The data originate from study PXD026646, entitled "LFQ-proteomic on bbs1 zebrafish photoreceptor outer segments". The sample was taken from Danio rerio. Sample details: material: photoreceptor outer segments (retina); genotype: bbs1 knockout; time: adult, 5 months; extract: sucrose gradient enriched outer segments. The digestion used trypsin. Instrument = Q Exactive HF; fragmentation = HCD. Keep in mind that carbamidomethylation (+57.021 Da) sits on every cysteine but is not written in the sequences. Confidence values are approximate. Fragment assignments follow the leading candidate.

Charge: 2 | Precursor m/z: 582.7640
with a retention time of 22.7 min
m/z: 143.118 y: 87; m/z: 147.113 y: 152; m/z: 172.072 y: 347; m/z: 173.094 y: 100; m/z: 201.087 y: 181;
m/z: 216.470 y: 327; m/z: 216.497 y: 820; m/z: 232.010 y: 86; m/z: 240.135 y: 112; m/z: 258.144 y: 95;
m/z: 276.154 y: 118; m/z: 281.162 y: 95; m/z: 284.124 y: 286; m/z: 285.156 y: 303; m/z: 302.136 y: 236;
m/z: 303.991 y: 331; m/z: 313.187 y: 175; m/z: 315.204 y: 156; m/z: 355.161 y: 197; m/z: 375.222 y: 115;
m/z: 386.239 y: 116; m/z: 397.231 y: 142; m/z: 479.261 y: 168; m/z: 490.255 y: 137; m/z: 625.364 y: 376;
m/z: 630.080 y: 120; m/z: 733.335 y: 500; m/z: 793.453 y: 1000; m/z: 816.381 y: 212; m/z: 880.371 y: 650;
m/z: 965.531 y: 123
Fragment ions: y(1)+ 147.113 | y(2)+ 276.154 | y(3)+ 375.222 | y(4)+ 490.255 | y(6)+ 733.335 | y(7)+ 880.371 | b(2)+ 172.072 | b(3)+ 285.156 | y(2)-H2O+ 258.144
Peptide candidates: {"NGLM(ox)NEDVEK": "near certain, 99%"}
Modified residues: oxidation on M4; Formula: C46H77N13O20S; Calculated mass: 1163.5129 Da; Mass error: +0.5 ppm; Explained intensity: 31%; Cleavages seen: 7 of 9; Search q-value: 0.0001; Protein's organism: Danio rerio; Measured neutral mass: 1163.513 Da
Likely co-fragmented peptide: AETAPAPAAAPAK, charge 2, m/z 583.32; its peaks: b(2)+ 201.087 | b(3)+ 302.136 | y(3)+ 315.204 | y(4)+ 386.239 | y(7)+ 625.364 | y(9)+ 793.453